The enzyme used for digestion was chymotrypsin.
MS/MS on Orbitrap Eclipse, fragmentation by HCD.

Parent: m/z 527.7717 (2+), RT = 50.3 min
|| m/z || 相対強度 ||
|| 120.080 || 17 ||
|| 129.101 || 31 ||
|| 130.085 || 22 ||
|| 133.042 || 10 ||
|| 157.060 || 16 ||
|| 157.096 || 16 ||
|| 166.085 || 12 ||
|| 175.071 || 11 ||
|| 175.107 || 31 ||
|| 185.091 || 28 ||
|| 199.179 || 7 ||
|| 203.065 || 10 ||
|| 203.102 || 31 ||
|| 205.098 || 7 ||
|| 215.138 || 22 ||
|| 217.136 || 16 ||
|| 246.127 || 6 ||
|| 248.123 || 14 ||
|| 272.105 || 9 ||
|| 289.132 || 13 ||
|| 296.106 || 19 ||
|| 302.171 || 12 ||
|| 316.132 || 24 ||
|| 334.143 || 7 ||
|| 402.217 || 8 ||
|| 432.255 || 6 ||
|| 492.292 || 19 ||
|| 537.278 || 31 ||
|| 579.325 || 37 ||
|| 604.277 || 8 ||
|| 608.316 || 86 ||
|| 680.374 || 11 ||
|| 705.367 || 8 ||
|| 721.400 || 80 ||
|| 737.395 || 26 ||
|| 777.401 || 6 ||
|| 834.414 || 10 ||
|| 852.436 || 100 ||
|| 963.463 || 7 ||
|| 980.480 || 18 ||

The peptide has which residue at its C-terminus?
Phenylalanine, written F.

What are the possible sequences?
TTMLATRNF - near certain, 99%

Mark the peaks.
imm. F 120.080
y1 166.085
a2 175.107
b2-H2O 185.091
b2 203.102
b3-H2O 316.132
b3 334.143
y4 537.278
y5 608.316
y6 721.400
y7 852.436

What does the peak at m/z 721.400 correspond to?
The identity of the m/z 721.400 peak is y6: the last 6 residues (LATRNF), charge 1+.